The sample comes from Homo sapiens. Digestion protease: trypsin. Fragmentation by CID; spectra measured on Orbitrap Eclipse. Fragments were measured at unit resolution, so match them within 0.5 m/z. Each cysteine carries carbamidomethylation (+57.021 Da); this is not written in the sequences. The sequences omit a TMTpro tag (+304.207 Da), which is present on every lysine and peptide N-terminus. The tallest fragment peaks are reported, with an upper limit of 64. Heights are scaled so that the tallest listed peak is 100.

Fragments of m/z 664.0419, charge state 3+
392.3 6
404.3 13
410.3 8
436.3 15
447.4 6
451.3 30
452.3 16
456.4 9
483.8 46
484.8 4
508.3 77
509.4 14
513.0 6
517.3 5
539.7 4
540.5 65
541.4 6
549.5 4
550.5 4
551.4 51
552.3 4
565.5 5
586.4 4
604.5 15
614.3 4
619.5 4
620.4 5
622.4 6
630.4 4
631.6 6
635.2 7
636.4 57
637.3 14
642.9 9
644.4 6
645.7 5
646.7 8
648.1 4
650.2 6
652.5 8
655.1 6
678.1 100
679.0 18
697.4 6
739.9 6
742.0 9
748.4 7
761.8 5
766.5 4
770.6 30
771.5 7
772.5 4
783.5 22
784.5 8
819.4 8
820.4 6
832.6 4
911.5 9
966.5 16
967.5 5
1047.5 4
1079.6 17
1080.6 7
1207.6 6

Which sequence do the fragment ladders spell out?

Precursor m/z 664.0419 at 3+ works out to 1989.104 Da neutral mass.

y series from the C-terminal end, starting value H2O + H+ (19.018):
y1 451.3: +432.3 = K(+304.21)
y2 508.3: +57.0 = G
y3 636.4: +128.1 = Q
y4 783.5: +147.1 = F
y5 911.5: +128.0 = Q
The last y ion falls 1078.6 short of MH+, which corresponds to a stretch that the mass alone does not identify

The b series is read from the N-terminus and starts from a proton (1.007):
b1 436.3: +435.3 = M with the terminal +304.21
b3 620.4: +184.1 = maybe A + L/I, or P + S; order not shown
b4 748.4: +128.0 = Q
b5 819.4: +71.0 = A
b6 966.5: +147.1 = F
b7 1079.6: +113.1 = L/I
b8 1207.6: +128.0 = Q

Result: M<gap 184.1>QAFLQFQGK, incomplete where a mass is shown. L is written for L/I.

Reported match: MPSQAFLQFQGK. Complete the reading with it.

Gap 184.1 -> PS (184.085)
Total: 1989.100 Da calculated, 1989.104 Da from the precursor.

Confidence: confident, 99%
Matched peaks: y_4++ at 392.3; b_1 at 436.3; y_1 at 451.3; y_5++ at 456.4; b_6++ at 483.8; y_2 at 508.3; y_2 isotope at 509.4; y_6++ at 513.0; b_7++ at 540.5; y_7++ at 586.4; b_8++ at 604.5; b_3 at 620.4; y_3 at 636.4; y_3 isotope at 637.3; b_9++ at 678.1; b_10++ at 742.0; b_4 at 748.4; y_4-NH3 at 766.5; b_11++ at 770.6; y_4 at 783.5; y_4 isotope at 784.5; b_5 at 819.4; b_5 isotope at 820.4; y_5 at 911.5; b_6 at 966.5; b_6 isotope at 967.5; b_7 at 1079.6; b_7 isotope at 1080.6; b_8 at 1207.6